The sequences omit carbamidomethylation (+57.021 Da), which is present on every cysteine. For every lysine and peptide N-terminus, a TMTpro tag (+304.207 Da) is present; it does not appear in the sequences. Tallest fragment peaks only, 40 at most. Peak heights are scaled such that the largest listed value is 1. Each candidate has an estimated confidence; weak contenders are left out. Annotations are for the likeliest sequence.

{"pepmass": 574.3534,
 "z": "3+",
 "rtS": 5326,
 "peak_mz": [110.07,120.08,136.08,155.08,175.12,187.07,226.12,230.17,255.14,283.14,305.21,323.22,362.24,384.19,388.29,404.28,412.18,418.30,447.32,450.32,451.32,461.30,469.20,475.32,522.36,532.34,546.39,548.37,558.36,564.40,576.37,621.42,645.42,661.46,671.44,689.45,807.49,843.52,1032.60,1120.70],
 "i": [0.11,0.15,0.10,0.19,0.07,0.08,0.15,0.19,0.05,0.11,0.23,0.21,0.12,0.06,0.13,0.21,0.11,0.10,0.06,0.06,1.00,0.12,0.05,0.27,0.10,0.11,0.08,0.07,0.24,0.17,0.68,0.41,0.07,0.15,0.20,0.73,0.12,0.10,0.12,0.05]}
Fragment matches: {"451.32": "y1", "564.40": "y2", "621.42": "y3", "807.49": "y5", "1032.60": "y8", "362.24": "b1", "475.32": "b2", "576.37": "b3", "689.45": "b4", "843.52": "b6", "546.39": "y2-H2O", "558.36": "b3-H2O", "671.44": "b4-H2O", "447.32": "a2", "548.37": "a3", "661.46": "a4", "155.08": "internal-PG", "187.07": "internal-GE", "226.12": "internal-PGA", "283.14": "internal-PGAG", "412.18": "internal-PGAGE", "469.20": "internal-PGAGEG", "305.21": "tag ion"}
Peptide: GLTLPGAGEGIK
P(correct): 0.99
Mods: only the fixed ones; Chemical formula: C65[13C]14H135N15[15N]4O22; Precursor mass error: +0.2 ppm; Share of listed intensity explained: 74%; Cleavages seen: 9 of 11; Protein match: Sodium- and chloride-dependent taurine transporter (Slc6a6, O35316); Location: 264-275; Taxon: Mus musculus

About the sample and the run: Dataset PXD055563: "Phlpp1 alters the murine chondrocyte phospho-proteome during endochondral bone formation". Sample origin: Mus musculus. The peptides come from proteins digested with trypsin. The experiment used Orbitrap Fusion Lumos as its mass spectrometer.